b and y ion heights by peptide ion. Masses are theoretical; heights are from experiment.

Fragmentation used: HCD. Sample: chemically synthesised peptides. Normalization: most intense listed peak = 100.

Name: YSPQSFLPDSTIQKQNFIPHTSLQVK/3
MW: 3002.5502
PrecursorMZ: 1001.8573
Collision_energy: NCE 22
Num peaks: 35
147.113 4 y(1)
244.166 1 y(4)^2+
246.181 3 y(2)
251.103 12 b(2)
374.240 2 y(3)
455.261 8 y(8)^2+
476.214 11 b(4)
563.246 9 b(5)
675.404 3 y(6)
706.388 3 y(12)^2+
710.314 19 b(6)
770.436 5 y(13)^2+
812.462 1 y(7)
823.398 40 b(7)
834.465 2 y(14)^2+
860.931 2 b(15)^2+
891.007 2 y(15)^2+
909.515 69 y(8)
920.451 3 b(8)
941.531 2 y(16)^2+
985.047 12 y(17)^2+
991.486 6 b(17)^2+
1022.599 7 y(9)
1035.478 3 b(9)
1042.560 2 y(18)^2+
1048.028 14 b(18)^2+
1091.087 100 y(19)^2+
1122.510 1 b(10)
1147.629 33 y(20)^2+
1169.668 2 y(10)
1221.163 13 y(21)^2+
1264.679 20 y(22)^2+
1283.711 2 y(11)
1328.708 3 y(23)^2+
1377.235 7 y(24)^2+

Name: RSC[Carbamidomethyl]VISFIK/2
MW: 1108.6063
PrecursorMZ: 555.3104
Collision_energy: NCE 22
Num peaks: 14
147.113 100 y(1)
260.197 42 y(2)
308.665 3 b(5)^2+
352.181 13 b(6)^2+
407.265 8 y(3)
425.716 6 b(7)^2+
482.258 11 b(8)^2+
494.297 14 y(4)
503.239 7 b(4)
616.324 19 b(5)
703.356 22 b(6)
850.424 88 b(7)
953.512 5 y(8)
963.508 96 b(8)

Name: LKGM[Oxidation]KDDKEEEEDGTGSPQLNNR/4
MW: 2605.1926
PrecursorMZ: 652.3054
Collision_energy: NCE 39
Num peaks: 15
175.119 56 y(1)
242.186 12 b(2)
289.162 12 y(2)
371.204 63 y(6)^2+
403.205 57 y(3)
446.243 4 b(4)
516.289 100 y(4)
644.347 68 y(5)
724.832 7 b(12)^2+
741.400 85 y(6)
804.392 9 b(7)
810.857 5 b(14)^2+
811.368 5 b(22)^3+
828.432 10 y(7)
885.454 9 y(8)

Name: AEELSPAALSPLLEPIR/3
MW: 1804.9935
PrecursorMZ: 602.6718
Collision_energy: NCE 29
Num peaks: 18
175.119 12 y(1)
201.087 74 b(2)
330.130 24 b(3)
385.256 75 y(3)
419.263 91 y(7)^2+
462.779 13 y(8)^2+
514.298 62 y(4)
627.382 100 y(5)
638.885 12 y(12)^2+
698.336 9 b(7)
740.466 39 y(6)
803.464 6 y(15)^2+
837.519 71 y(7)
924.551 20 y(8)
969.489 13 b(10)
1037.635 9 y(9)
1108.672 6 y(10)
1179.626 5 b(12)

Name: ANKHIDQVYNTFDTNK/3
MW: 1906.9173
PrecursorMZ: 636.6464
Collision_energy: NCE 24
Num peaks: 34
147.113 10 y(1)
186.087 7 b(2)
261.156 7 y(2)
340.180 14 b(6)^2+
362.203 19 y(3)
363.177 2 y(6)^2+
404.209 25 b(7)^2+
420.198 5 y(7)^2+
451.241 5 b(4)
453.743 90 b(8)^2+
477.230 23 y(4)
501.730 18 y(8)^2+
535.275 60 b(9)^2+
551.264 5 y(9)^2+
564.325 16 b(5)
592.296 35 b(10)^2+
615.293 18 y(10)^2+
624.299 50 y(5)
642.820 19 b(11)^2+
672.807 7 y(11)^2+
679.352 17 b(6)
716.354 6 b(12)^2+
725.346 58 y(6)
773.868 16 b(13)^2+
797.878 9 y(13)^2+
807.411 21 b(7)
824.392 4 b(14)^2+
839.389 100 y(7)
861.926 8 y(14)^2+
881.413 5 b(15)^2+
906.479 36 b(8)
1002.453 87 y(8)
1069.542 10 b(9)
1101.521 10 y(9)

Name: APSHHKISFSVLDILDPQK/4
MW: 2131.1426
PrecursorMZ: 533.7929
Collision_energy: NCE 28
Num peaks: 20
147.113 5 y(1)
244.129 3 y(4)^2+
275.171 2 y(2)
300.671 2 y(5)^2+
357.213 4 y(6)^2+
372.224 42 y(3)
473.917 4 b(13)^3+
487.251 31 y(4)
503.267 2 b(9)^2+
546.783 15 b(10)^2+
596.317 63 b(11)^2+
600.335 42 y(5)
652.859 14 b(12)^2+
710.373 100 b(13)^2+
713.419 11 y(6)
766.915 28 b(14)^2+
771.426 4 b(7)
828.446 29 y(7)
880.970 2 b(16)^2+
941.530 3 y(8)

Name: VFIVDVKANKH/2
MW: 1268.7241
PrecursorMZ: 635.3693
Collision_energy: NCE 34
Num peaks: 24
156.077 73 y(1)
247.144 100 b(2)
284.172 3 y(2)
299.177 1 y(5)^2+
348.711 5 y(6)^2+
360.228 25 b(3)
398.215 9 y(3)
406.225 6 y(7)^2+
455.759 12 y(8)^2+
459.297 3 b(4)
469.252 15 y(4)
512.301 16 y(9)^2+
574.324 8 b(5)
585.835 13 y(10)^2+
597.347 16 y(5)
673.392 2 b(6)
696.415 17 y(6)
811.442 29 y(7)
872.524 4 b(8)
910.510 33 y(8)
986.567 2 b(9)
1023.595 17 y(9)
1114.662 2 b(10)
1170.663 2 y(10)

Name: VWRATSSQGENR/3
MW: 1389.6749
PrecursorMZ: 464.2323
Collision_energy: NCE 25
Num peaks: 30
175.119 3 y(1)
221.632 1 b(3)^2+
238.117 2 y(4)^2+
257.150 1 b(4)^2+
286.155 5 b(2)
289.162 14 y(2)
302.146 7 y(5)^2+
307.674 4 b(5)^2+
345.662 5 y(6)^2+
351.190 4 b(6)^2+
389.178 1 y(7)^2+
394.706 5 b(7)^2+
418.204 10 y(3)
442.256 3 b(3)
458.735 6 b(8)^2+
475.220 100 y(9)^2+
475.226 100 y(4)
487.246 2 b(9)^2+
513.293 2 b(4)
553.271 26 y(10)^2+
603.284 26 y(5)
614.341 13 b(5)
646.311 55 y(11)^2+
690.317 10 y(6)
701.373 18 b(6)
777.349 4 y(7)
788.405 19 b(7)
878.396 1 y(8)
916.464 2 b(8)
973.485 1 b(9)

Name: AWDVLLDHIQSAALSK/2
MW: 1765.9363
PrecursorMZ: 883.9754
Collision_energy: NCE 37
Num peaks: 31
147.113 16 y(1)
234.145 39 y(2)
258.124 44 b(2)
347.229 12 y(3)
373.151 100 b(3)
418.266 8 y(4)
472.219 15 b(4)
477.772 2 y(9)^2+
489.303 5 y(5)
535.285 1 y(10)^2+
576.335 10 y(6)
585.303 7 b(5)
591.828 2 y(11)^2+
648.370 2 y(12)^2+
697.904 2 y(13)^2+
698.387 4 b(6)
704.394 10 y(7)
813.414 4 b(7)
817.478 8 y(8)
950.473 15 b(8)
954.537 11 y(9)
1063.557 7 b(9)
1069.564 10 y(10)
1182.648 6 y(11)
1191.616 3 b(10)
1278.648 3 b(11)
1295.732 5 y(12)
1349.685 2 b(12)
1394.800 2 y(13)
1420.722 5 b(13)
1509.827 2 y(14)